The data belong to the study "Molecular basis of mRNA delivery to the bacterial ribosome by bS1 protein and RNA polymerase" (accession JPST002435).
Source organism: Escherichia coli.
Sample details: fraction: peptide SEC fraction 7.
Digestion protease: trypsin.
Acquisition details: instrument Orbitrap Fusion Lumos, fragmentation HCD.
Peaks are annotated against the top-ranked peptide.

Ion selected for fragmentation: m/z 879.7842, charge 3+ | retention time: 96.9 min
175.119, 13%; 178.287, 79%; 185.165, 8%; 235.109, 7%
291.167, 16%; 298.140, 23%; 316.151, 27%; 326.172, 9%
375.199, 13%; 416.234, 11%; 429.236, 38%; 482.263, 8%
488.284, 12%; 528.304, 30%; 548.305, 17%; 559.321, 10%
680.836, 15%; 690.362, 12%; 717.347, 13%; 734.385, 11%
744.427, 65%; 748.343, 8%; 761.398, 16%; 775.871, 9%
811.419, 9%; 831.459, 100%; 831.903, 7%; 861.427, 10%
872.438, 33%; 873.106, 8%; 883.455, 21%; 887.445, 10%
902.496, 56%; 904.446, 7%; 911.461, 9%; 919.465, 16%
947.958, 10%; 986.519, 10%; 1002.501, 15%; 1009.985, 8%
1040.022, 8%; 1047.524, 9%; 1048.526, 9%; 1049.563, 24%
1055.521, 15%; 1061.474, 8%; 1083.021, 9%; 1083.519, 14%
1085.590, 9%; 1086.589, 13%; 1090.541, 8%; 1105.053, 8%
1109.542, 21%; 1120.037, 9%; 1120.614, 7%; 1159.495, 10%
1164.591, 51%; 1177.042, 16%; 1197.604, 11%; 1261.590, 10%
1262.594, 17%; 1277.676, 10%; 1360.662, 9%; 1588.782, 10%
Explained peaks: 291.167 y_3, 548.305 y_6, 744.427 y_8, 831.459 y_9, 416.234 y_9^2+, 902.496 y_10, 1049.563 y_11, 1164.591 y_12, 1277.676 y_13, 883.455 y_17^2+, 1055.521 y_20^2+, 1105.053 y_21^2+, 316.151 b_3, 429.236 b_4, 528.304 b_5, 872.438 b_8, 1197.604 b_11, 1360.662 b_12, 1588.782 b_14, 298.140 b_3-18, 326.172 internal PID, 717.347 internal PIDYLD
Suggested sequence: DTVLVENTPIDYLDFASPVSGLGSK
ID confidence: almost certain, 99%
Molecular formula: C118H185N27O41
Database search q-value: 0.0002
Protein match: 3-octaprenyl-4-hydroxybenzoate carboxy-lyase (ubiD, P58194)
Precursor neutral mass: 2636.331 Da